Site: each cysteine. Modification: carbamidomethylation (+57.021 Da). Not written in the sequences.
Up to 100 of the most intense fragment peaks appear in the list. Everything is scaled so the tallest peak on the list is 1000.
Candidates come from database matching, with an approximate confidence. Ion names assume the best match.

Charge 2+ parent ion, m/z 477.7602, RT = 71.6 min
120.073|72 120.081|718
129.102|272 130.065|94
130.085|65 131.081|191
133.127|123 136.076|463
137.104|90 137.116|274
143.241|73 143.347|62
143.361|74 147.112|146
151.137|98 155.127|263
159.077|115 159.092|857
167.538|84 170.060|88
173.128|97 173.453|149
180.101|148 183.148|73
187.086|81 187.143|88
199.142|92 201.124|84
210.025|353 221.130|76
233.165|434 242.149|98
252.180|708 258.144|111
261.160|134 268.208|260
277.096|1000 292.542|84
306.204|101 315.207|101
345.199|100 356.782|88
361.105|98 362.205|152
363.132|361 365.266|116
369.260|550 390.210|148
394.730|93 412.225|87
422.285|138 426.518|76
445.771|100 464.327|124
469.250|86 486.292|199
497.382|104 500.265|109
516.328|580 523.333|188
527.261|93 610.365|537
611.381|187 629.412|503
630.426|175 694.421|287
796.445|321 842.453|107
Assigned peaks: a2 = 131.081 | y1-H2O = 137.116 | y1 = 155.127 | b2 = 159.077 | W immonium = 159.092 | y2 = 252.180 | y3 = 365.266 | y7-NH3++ = 390.210 | y4 = 422.285 | precursor-NH3++ = 469.250 | y5 = 523.333 | y6 = 610.365 | y7 = 796.445
Matches:
1. GTWSTGLPK(+8.01), 99%
Formula: C37[13C]6H67N9[15N]2O13
Monoisotopic mass: 953.5062 Da
Mass error: -0.3 ppm
Share of listed intensity explained: 28%
Backbone bonds with an ion: 7 of 8
Protein match: Polyglutamine-binding protein 1 (PQBP1, O60828)
Residues whose order the peaks leave open: G1-T2

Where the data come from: Sample from Homo sapiens. Recorded for this sample: strain: HEK293T; material: cells; extract: FLAG pull-down of PP7-tagged RNA. The digest was prepared with trypsin. The fragmentation method was HCD, and the measurements were made on Orbitrap Fusion.